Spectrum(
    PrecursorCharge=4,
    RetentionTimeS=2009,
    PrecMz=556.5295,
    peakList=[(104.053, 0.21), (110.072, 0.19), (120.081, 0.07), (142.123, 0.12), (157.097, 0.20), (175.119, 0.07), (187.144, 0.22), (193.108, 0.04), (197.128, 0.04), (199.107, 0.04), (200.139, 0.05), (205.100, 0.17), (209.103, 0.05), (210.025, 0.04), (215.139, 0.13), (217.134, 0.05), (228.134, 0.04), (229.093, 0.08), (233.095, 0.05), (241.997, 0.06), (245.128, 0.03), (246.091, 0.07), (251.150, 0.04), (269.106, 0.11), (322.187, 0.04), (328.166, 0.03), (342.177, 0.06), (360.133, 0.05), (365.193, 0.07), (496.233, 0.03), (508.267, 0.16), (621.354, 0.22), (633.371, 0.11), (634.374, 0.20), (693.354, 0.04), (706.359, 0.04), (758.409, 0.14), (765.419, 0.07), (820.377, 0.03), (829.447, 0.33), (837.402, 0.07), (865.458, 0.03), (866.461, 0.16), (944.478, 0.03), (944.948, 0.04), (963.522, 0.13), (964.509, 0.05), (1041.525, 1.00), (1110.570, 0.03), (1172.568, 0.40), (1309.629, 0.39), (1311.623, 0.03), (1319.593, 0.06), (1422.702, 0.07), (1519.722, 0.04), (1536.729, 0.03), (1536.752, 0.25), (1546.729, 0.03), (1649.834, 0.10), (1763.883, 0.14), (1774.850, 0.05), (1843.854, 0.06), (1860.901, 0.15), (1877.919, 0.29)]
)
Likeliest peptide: ITMNNINIHMPDAHLWFR (0.99)
Chemical formula: C100H151N29O25S2
Calculated monoisotopic mass: 2222.0877 Da
Precursor mass error: +0.5 ppm
Backbone bonds with an ion: 16 of 17
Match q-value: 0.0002
Organism: Acanthamoeba castellanii
Residues whose order the peaks leave open: I1-T2
Labelled peaks:
104.053 imm(M)
110.072 imm(H)
120.081 imm(F)
175.119 y1
187.144 a2
197.128 b2-H2O
200.139 internal NI-CO
205.100 internal TM-CO
209.103 internal AH
215.139 b2
228.134 internal NI
229.093 internal NN
233.095 internal TM
246.091 internal MN
251.150 internal IH
269.106 internal HM
322.187 y2
328.166 b3-H2O
342.177 internal NNI
360.133 internal MNN
365.193 internal NIH
496.233 internal NIHM
508.267 y3
621.354 y4
758.409 y5
829.447 y6
944.478 y7
1041.525 y8
1172.568 y9
1309.629 y10
1422.702 y11
1519.722 y12-NH3
1536.752 y12
1649.834 y13
1763.883 y14
1860.901 y15-NH3
1877.919 y15

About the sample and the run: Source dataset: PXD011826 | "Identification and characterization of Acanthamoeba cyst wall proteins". The sample originates from Acanthamoeba castellanii str. Neff. Recorded for this sample: strain: Neff; material: purified mature cyst walls. Cleavage enzyme: trypsin.